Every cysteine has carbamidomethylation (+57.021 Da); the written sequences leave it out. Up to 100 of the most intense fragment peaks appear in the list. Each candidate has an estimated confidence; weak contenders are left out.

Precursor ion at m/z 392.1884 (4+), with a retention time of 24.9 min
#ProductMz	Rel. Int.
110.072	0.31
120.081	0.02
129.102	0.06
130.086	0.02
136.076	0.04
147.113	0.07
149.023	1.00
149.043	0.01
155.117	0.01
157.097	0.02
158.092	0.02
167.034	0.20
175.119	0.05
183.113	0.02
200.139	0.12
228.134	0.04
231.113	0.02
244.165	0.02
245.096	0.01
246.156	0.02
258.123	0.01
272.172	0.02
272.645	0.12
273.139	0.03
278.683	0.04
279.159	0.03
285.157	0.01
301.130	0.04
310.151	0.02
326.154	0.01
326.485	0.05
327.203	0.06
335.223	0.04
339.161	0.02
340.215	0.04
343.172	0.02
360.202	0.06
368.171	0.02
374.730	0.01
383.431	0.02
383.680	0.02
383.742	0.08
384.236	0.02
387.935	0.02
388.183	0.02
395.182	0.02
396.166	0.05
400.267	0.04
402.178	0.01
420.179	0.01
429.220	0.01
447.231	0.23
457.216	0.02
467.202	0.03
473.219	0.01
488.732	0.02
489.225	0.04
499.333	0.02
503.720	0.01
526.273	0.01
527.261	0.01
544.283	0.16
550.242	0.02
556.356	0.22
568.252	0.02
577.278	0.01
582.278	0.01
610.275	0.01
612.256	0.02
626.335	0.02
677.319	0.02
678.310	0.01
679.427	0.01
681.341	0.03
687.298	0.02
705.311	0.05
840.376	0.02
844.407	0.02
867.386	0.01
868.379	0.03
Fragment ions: 175.119 is y1, 246.156 is y2, 360.202 is y3, 447.231 is y4, 544.283 is y5, 272.645 is y5++, 681.341 is y6, 844.407 is y7, 577.278 is y10++, 158.092 is y1-NH3, 343.172 is y3-NH3, 429.220 is y4-H2O, 526.273 is y5-H2O, 527.261 is y5-NH3, 258.123 is b2-H2O, 395.182 is b3-H2O, 396.166 is b3-NH3, 467.202 is b4-NH3, 568.252 is b5-NH3, 705.311 is b6-NH3, 867.386 is b7-H2O, 868.379 is b7-NH3, 387.935 is p-NH3++++, 310.151 is internal HAT, 402.178 is internal THY, 457.216 is internal FHAT, 110.072 is H immonium, 120.081 is F immonium, 136.076 is Y immonium, 388.183 is p-NH3++++ M+1
Suggested sequence: QFHATHYHPSNAR
Est. probability: 90%
Alternative assignments: none
Mods: none | Mass error: -2.5 ppm | Bond coverage: 8 of 12 | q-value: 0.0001 | Source protein: Presequence protease, mitochondrial (Pitrm1, Q8K411) | Protein positions: 252-264 | Species: Mus musculus | Stretches of unproven order: Q1-H3, A4-H6

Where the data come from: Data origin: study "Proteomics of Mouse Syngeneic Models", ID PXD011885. Species of origin: Mus musculus. Recorded for this sample: strain: 4T1; tumor type: breast cancer; extract: membrane-enriched fraction. Protease: trypsin. Acquisition: HCD on Q Exactive.